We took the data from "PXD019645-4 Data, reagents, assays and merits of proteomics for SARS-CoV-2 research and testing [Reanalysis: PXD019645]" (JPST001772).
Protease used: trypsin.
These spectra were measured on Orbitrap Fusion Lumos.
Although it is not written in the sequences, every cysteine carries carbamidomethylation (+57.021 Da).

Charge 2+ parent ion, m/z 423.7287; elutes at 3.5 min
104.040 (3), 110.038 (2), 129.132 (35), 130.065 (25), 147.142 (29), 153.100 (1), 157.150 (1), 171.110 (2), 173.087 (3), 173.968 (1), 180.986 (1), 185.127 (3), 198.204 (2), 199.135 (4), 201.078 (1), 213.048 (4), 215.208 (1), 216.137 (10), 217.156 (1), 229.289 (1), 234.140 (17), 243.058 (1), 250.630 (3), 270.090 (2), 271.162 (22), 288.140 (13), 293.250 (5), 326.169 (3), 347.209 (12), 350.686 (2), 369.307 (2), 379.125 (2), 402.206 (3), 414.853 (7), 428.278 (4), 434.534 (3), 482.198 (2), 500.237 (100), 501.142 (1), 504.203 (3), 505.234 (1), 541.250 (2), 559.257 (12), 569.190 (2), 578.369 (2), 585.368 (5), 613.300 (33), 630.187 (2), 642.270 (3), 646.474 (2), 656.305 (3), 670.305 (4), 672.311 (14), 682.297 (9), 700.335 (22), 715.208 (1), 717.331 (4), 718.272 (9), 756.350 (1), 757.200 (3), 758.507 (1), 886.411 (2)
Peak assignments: 234.140 y2 | 288.140 b2 | 500.237 b4 | 613.300 b5 | 700.335 b6 | 350.686 b6++ | 216.137 y2-H2O | 271.162 y5-H2O++ | 482.198 b4-H2O | 682.297 b6-H2O | 326.169 internal PDL
Assignment: MRPDLSK - strong
Modifications: none
Intensity explained: 49%
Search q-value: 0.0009
Residues the ladder does not order: M1-R2, P3-D4